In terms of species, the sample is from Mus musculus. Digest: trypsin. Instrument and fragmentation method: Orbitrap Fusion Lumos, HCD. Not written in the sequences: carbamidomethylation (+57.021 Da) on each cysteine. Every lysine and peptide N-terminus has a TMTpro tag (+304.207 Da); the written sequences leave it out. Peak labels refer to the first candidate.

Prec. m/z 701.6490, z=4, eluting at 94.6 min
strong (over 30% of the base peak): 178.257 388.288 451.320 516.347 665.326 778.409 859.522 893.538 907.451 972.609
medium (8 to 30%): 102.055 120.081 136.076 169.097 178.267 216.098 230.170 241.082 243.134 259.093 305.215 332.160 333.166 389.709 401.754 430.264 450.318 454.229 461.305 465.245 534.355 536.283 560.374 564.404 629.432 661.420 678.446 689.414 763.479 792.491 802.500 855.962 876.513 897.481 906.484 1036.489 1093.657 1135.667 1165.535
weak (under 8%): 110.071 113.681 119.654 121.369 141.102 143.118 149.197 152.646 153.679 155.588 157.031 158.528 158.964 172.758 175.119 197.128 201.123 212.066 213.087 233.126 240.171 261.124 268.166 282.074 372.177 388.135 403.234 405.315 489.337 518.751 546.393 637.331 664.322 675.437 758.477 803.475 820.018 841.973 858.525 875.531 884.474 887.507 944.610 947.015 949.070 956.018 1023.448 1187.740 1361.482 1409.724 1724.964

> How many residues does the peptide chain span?
A total of 16 residues.

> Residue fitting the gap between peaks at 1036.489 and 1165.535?
Between the peaks lies a gap of 129.046, matching glutamate (E), for which the residue mass is 129.043.

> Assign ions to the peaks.
451.320: y1 +K, 564.404: y2 +L, 678.446: y3 +N, 792.491: y4 +N, 893.538: y5 +T, 1093.657: y7 +TV, 763.479: y8^2 +K, 820.018: y9^2 +L, 949.070: y11^2 +EE, 465.245: b1 +C, 536.283: b2 +A, 665.326: b3 +E, 778.409: b4 +L, 907.451: b5 +E, 1036.489: b6 +E, 1165.535: b7 +E, 855.962: b9^2 +LK, 906.484: b10^2 +T, 956.018: b11^2 +V, 546.393: y2-18, 661.420: y3-17, 875.531: y5-18, 876.513: y5-17, 897.481: b10-18^2, 947.015: b11-18^2, 637.331: a3, 201.123: internal TV, 216.098: internal TN, 241.082: internal EE-18, 243.134: internal EL, 259.093: internal EE, 372.177: internal ELE, 388.135: internal EEE, 516.347: internal KT-18, 534.355: internal KT, 675.437: internal ELK, 102.055: imm E, 305.215: cleaved tag

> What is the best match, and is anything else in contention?
CAELEEELKTVTNNLK (confident)

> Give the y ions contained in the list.
y1, y2, y3, y4, y5, y7, y8, y9 and y11.

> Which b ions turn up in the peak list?
b1, b2, b3, b4, b5, b6, b7, b9, b10 and b11.